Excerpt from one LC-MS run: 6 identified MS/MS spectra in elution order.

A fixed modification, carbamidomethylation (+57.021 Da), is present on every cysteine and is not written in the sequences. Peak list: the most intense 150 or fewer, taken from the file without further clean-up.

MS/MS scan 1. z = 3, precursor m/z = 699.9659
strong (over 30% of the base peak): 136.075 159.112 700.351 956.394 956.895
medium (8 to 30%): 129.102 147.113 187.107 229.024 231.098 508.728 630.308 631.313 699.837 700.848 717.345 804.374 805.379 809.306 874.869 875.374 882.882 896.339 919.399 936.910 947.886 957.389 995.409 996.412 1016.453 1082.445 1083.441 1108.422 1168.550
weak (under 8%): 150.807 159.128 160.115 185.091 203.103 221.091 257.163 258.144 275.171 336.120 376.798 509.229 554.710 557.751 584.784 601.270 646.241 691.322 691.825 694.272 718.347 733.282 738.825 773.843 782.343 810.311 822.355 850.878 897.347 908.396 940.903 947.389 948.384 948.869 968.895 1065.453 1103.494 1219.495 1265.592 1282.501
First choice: SVYSDRGDDSPDSSPEEQK - 99%
Formula: C84H128N24O39; Calculated mass: 2096.8771 Da; Precursor neutral mass: 2096.876 Da
Fragment ions: 147.113 = y1 +K, 275.171 = y2 +Q, 630.308 = y5 +PEE, 717.345 = y6 +S, 804.374 = y7 +S, 919.399 = y8 +D, 1016.453 = y9 +P, 508.728 = y9 2+, 1103.494 = y10 +S, 874.869 = y16 2+, 956.394 = y17 2+ +Y, 187.107 = b2 +SV, 995.409 = b9, 1082.445 = b10 +S, 129.102 = y1-H2O, 258.144 = y2-NH3, 947.389 = y17-H2O 2+, 159.112 = a2, 185.091 = internal SP, 136.075 = imm Y, 160.115 = a2 13C, 509.229 = y9 2+ 13C, 631.313 = y5 13C, 718.347 = y6 13C, 805.379 = y7 13C, 875.374 = y16 2+ 13C, 947.886 = y17-H2O 2+ 13C, 948.384 = y17-H2O 2+ 13C2, 956.895 = y17 2+ 13C, 957.389 = y17 2+ 13C2, 996.412 = b9 13C, 1083.441 = b10 13C

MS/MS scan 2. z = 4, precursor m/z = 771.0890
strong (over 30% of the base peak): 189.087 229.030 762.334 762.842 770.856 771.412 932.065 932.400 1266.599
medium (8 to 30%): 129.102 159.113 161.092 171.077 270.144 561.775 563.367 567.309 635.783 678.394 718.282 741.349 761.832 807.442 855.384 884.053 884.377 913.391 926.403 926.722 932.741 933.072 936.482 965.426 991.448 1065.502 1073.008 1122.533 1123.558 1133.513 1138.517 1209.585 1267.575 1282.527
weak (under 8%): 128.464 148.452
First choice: TSVGSSSSDEYKQEDSQGSGEEEDFIRK - 99%
Formula: C125H193N35O56; Calculated mass: 3080.3330 Da; Precursor neutral mass: 3080.327 Da
Fragment ions: 563.367 = y4, 678.394 = y5 +D, 807.442 = y6 +E, 936.482 = y7 +E, 1065.502 = y8 +E, 1122.533 = y9 +G, 561.775 = y9 2+, 1209.585 = y10 +S, 1266.599 = y11 +G, 741.349 = y13 2+ +SQ, 991.448 = y17 2+, 1073.008 = y18 2+ +Y, 884.053 = y23 3+, 932.065 = y25 3+ +GS, 189.087 = b2 +TS, 129.102 = y1-H2O, 171.077 = b2-H2O, 270.144 = b3-H2O, 161.092 = a2, 932.400 = y25 3+ 13C, 932.741 = y25 3+ 13C2, 933.072 = y25 3+ 13C3

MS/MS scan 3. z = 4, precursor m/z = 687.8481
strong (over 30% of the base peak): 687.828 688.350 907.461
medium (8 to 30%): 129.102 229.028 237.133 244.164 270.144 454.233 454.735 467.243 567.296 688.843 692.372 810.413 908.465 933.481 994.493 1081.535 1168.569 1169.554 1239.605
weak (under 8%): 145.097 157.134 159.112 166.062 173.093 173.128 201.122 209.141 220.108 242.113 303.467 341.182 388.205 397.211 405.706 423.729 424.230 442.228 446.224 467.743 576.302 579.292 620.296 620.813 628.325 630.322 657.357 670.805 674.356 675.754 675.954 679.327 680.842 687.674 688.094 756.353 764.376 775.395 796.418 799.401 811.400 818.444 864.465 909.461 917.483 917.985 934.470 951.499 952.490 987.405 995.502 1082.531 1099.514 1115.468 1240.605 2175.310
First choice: VHPGTSITASVTASSLASSSPPSGHSTPK - 99%
Formula: C116H190N34O43; Calculated mass: 2747.3726 Da; Precursor neutral mass: 2747.363 Da
Fragment ions: 244.164 = y2 +PK, 810.413 = y8, 405.706 = y8 2+, 907.461 = y9 +P, 454.233 = y9 2+, 994.493 = y10 +S, 1081.535 = y11 +S, 1168.569 = y12 +S, 1239.605 = y13 +A, 620.296 = y13 2+, 799.401 = y17 2+, 237.133 = b2 +VH, 579.292 = b6, 692.372 = b7 +I, 397.211 = b8 2+ +T, 864.465 = b9 +A, 951.499 = b10 +S, 576.302 = b12 2+ +VT, 129.102 = y1-H2O, 934.470 = y20-NH3 2+, 674.356 = b7-H2O, 775.395 = b8-H2O, 388.205 = b8-H2O 2+, 423.729 = b9-H2O 2+, 933.481 = b10-H2O, 467.243 = b10-H2O 2+, 567.296 = b12-H2O 2+, 209.141 = a2, 145.097 = internal TA-CO, 173.093 = internal TA, 173.128 = internal SI-CO, 201.122 = internal SI, 242.113 = internal PSG, 424.230 = b9-H2O 2+ 13C, 454.735 = y9 2+ 13C, 467.743 = b10-H2O 2+ 13C, 908.465 = y9 13C, 909.461 = y9 13C2, 995.502 = y10 13C, 1082.531 = y11 13C, 1240.605 = y13 13C

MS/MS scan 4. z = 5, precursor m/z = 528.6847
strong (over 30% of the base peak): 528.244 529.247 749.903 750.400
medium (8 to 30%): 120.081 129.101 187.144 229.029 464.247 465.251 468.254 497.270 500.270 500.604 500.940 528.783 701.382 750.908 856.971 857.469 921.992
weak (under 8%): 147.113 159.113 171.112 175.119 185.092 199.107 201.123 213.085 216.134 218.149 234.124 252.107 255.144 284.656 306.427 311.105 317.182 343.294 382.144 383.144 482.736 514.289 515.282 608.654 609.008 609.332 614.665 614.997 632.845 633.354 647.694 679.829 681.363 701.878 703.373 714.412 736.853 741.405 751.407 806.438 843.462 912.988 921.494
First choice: SKTPTPSVETLPHLRPFPASSHPR - 90%
Formula: C118H187N35O34; Calculated mass: 2638.3980 Da; Precursor neutral mass: 2638.387 Da
Fragment ions: 175.119 = y1 +R, 632.845 = y11 2+, 701.382 = y12 2+ +H, 749.903 = y13 2+ +P, 500.270 = y13 3+, 806.438 = y14 2+ +L, 856.971 = y15 2+ +T, 921.494 = y16 2+ +E, 614.665 = y16 3+, 647.694 = y17 3+ +V, 216.134 = b2 +SK, 317.182 = b3 +T, 515.282 = b5 +PT, 464.247 = b9 2+, 255.144 = y2-NH3, 912.988 = y16-NH3 2+, 199.107 = b2-NH3, 497.270 = b5-H2O, 681.363 = b7-H2O, 185.092 = internal PS, 120.081 = imm F, 500.604 = y13 3+ 13C, 500.940 = y13 3+ 13C2, 614.997 = y16 3+ 13C, 701.878 = y12 2+ 13C, 750.400 = y13 2+ 13C, 750.908 = y13 2+ 13C2, 751.407 = y13 2+ 13C3, 857.469 = y15 2+ 13C, 921.992 = y16 2+ 13C

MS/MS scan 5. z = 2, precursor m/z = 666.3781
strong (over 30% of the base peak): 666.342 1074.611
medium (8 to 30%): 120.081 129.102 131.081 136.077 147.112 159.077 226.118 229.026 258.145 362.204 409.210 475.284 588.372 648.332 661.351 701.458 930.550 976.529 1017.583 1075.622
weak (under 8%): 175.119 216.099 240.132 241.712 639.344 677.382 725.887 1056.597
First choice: SAVGSTQLLLSQK - 99%
Formula: C57H102N16O20; Calculated mass: 1330.7456 Da; Precursor neutral mass: 1330.742 Da
Fragment ions: 147.112 = y1 +K, 362.204 = y3 +SQ, 475.284 = y4 +L, 588.372 = y5 +L, 701.458 = y6 +L, 930.550 = y8 +TQ, 1017.583 = y9 +S, 1074.611 = y10 +G, 159.077 = b2 +SA, 258.145 = b3 +V, 129.102 = y1-H2O, 1056.597 = y10-H2O, 240.132 = b3-H2O, 131.081 = a2, 216.099 = internal SQ, 1075.622 = y10 13C

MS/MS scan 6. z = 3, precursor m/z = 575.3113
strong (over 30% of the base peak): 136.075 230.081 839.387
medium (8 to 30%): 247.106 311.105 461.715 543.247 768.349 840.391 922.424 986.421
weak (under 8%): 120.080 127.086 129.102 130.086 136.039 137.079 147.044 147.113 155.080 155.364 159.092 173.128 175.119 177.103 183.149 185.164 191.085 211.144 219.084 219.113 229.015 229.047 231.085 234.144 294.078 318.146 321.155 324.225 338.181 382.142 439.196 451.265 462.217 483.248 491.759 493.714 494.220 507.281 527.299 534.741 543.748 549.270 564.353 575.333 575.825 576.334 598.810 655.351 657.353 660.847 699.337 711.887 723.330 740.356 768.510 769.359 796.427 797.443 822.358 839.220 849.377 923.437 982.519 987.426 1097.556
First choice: FGPLIVDWPHKAESK - 90%
Formula: C82H122N20O21; Calculated mass: 1722.9093 Da; Precursor neutral mass: 1722.912 Da
Fragment ions: 147.113 = y1 +K, 234.144 = y2 +S, 796.427 = y7, 982.519 = y8 +W, 491.759 = y8 2+, 1097.556 = y9 +D, 549.270 = y9 2+, 598.810 = y10 2+ +V, 655.351 = y11 2+ +I, 711.887 = y12 2+ +L, 507.281 = y13 3+ +P, 129.102 = y1-H2O, 130.086 = y1-NH3, 483.248 = y8-NH3 2+, 177.103 = a2, 120.080 = imm F, 159.092 = imm W

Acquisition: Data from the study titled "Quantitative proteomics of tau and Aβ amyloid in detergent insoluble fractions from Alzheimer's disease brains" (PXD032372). Organism(s): Homo sapiens. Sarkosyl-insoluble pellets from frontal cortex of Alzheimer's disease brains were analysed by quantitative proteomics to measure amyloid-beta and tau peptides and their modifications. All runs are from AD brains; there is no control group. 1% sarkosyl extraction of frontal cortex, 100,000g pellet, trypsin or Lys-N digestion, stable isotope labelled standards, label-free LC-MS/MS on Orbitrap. Recorded for this sample: material: frontal cortex; clinical group: Alzheimer's disease. The protease here was trypsin. Measured on Orbitrap Eclipse (HCD).